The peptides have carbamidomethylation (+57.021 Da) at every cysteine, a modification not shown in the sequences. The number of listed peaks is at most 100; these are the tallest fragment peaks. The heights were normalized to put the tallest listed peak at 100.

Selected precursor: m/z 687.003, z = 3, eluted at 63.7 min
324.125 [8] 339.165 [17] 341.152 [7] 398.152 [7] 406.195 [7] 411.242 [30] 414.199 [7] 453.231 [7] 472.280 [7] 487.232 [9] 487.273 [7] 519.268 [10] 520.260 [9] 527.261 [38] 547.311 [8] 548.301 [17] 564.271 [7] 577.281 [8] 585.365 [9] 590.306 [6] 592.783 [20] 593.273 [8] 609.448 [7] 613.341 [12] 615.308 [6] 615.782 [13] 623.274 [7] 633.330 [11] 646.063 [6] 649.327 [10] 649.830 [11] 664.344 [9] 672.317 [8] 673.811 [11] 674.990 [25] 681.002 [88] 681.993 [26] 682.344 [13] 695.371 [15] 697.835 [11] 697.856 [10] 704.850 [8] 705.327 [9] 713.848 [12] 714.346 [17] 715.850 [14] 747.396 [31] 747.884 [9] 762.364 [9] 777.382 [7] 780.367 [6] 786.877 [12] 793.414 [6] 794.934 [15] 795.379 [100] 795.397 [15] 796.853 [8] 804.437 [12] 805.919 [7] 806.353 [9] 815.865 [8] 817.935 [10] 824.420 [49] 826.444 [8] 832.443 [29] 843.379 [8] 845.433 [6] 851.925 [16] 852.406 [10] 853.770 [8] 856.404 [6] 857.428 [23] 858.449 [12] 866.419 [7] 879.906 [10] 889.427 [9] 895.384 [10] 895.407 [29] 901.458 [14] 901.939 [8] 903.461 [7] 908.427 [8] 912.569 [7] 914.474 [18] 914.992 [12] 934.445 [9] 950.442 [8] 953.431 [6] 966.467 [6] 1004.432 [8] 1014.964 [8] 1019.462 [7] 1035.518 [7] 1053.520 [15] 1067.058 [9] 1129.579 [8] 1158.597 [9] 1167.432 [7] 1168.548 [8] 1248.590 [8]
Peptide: QEVIYELMQTEFHHVR
Est. probability: 99%
Mods: none
Explained intensity: 45%
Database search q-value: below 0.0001
From protein: A-kinase anchor protein 13 (AKAP13, Q12802)
Location: 1996-2011
Protein's organism: Homo sapiens
Observed mass: 2057.987 Da
Stretches of unproven order: Q1-E2, Q9-T10, H14-R16
Peaks accounted for: 795.379 y12^2 | 681.002 precursor-H2O^3 | 824.420 y6 | 527.261 y8^2 | 411.242 y3 | 857.428 b7-H2O | 592.783 y9^2 | 714.346 y11^2+i | 548.301 y4 | 339.165 b3-H2O | 851.925 y13^2 | 1053.520 y8 | 695.371 y5 | 901.458 y14^2 | 713.848 y11^2 | 786.877 y12-NH3^2 | 633.330 b5 | 649.830 y10^2+i | 649.327 y10^2 | 705.327 y11-NH3^2 | 762.364 b6 | 934.445 b15-NH3^2 | 704.850 y11-H2O^2 | 908.427 y7-NH3 | 1035.518 y8-H2O | 453.231 b4-NH3 | 406.195 int IYE | 615.308 b5-H2O

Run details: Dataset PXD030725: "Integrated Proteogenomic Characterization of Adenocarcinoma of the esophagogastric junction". Organism(s): Homo sapiens. Conditions of this sample: material: esophagogastric junction tissue. Proteins were proteolysed with trypsin. Mass spectrometer used: autoflex.